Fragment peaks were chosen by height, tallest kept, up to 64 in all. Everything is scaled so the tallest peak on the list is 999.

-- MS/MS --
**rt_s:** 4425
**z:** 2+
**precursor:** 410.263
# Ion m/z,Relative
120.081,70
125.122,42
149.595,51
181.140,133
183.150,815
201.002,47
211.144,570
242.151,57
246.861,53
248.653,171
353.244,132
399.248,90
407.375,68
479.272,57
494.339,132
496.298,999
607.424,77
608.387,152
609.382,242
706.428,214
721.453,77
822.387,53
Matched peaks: 181.14 y1 | 399.25 y3 | 496.30 y4 | 248.65 y4^2+ | 609.38 y5 | 706.43 y6 | 211.14 b2 | 479.27 y4-NH3 | 183.15 a2 | 120.08 F immonium
Top hit: LPLPAFR(+6)
Reliability: 0.99
Theoretical neutral mass: 818.5110 Da | Intensity explained: 78% | Cleavages seen: 5 of 6 | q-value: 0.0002 | Protein match: Rab-like protein 6 (RABL6, Q3YEC7) | Protein's organism: Homo sapiens | Stretches of unproven order: A5-F6

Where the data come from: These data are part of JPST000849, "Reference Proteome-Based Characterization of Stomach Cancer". The biological source of the sample is Homo sapiens. Sample details: strain: MKN-45; material: cells; health: stomach cancer; fraction: fraction 7. The proteins underwent trypsin digestion. Peptides were fragmented with HCD and the spectra were recorded on Q Exactive.